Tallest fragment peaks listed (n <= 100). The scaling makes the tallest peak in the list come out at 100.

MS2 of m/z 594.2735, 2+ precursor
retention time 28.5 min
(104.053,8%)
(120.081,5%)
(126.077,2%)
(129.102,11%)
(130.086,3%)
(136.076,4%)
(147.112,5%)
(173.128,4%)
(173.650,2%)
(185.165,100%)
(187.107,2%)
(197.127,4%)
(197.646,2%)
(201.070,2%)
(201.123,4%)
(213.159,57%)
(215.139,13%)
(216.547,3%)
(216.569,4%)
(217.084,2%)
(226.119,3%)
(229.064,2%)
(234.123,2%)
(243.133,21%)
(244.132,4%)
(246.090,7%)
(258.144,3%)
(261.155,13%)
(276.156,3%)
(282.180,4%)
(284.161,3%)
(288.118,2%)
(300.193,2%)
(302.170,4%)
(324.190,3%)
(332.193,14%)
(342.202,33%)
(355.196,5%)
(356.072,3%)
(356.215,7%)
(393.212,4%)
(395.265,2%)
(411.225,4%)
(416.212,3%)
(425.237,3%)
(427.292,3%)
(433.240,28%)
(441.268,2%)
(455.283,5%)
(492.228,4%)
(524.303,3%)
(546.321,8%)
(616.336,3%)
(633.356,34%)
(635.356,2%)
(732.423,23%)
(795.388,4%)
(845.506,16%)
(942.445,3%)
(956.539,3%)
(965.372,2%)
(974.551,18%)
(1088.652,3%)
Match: MNFGFVTDEK - 90%
Monoisotopic mass: 1186.5329 Da; Matched intensity: 10%; Bonds covered: 5 of 9; From protein: Coatomer WD associated region domain-containing protein (H312_03026, A0A059EY12); Protein's organism: Anncaliia algerae; Residues the ladder does not order: M1-N2, G4-V6, T7-D8
Peak identities:
104.05 → imm(M)
120.08 → imm(F)
129.10 → y1-H2O
130.09 → y1-NH3
147.11 → y1
229.06 → b2-NH3
246.09 → b2
258.14 → y2-H2O
276.16 → y2
492.23 → y4
795.39 → y7
942.45 → y8

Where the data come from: Sampled organism(s): Anncaliia algerae. Experimental condition: material: purified polar tubes from germinated spores; extract: sequential extract: 2.5% SDS, then 2.5% SDS with 100 mM DTT. Enzyme used for proteolysis: trypsin. The instrument in this experiment was Q Exactive HF; ions were fragmented by HCD.